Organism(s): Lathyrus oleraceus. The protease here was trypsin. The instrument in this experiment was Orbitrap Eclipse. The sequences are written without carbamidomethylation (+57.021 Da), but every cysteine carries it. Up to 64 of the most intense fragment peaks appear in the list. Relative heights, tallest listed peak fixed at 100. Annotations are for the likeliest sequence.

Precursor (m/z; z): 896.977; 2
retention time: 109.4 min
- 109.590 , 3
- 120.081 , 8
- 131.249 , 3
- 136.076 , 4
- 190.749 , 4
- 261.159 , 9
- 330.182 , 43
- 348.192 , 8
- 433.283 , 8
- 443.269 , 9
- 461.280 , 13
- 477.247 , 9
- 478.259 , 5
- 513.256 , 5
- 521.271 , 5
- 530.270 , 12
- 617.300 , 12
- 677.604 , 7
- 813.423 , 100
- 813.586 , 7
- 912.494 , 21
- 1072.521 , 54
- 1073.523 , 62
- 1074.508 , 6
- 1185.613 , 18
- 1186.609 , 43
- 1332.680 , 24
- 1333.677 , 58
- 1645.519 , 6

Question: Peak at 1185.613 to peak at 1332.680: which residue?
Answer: The difference is 147.067, which corresponds to phenylalanine (F), residue mass 147.068.

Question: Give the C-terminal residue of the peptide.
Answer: That is arginine (R).

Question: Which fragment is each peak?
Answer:
- y5, 530.270
- y6, 617.300
- y8, 813.423
- y9, 912.494
- y10, 1072.521
- y11, 1185.613
- y12, 1332.680
- b3, 348.192
- b4, 461.280
- b3-18, 330.182
- b4-18, 443.269
- a4, 433.283
- int(IF), 261.159
- Imm-F, 120.081
- y10 13C, 1073.523

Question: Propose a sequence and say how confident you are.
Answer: FSLIFICVPVSPGNSR
Assignment confidence: 0.98
Other candidates: none

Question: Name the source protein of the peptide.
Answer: Rieske domain-containing protein (KIW84_071846, A0A9D4VJC8, Pisum sativum), residues 332 to 347.

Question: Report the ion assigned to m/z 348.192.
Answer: mz=348.192; ion=b3; description=the first 3 residues (FSL), charge 1+

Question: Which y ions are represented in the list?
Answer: y5, y6, y8, y9, y10, y11 and y12.

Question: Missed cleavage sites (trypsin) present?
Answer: There are none.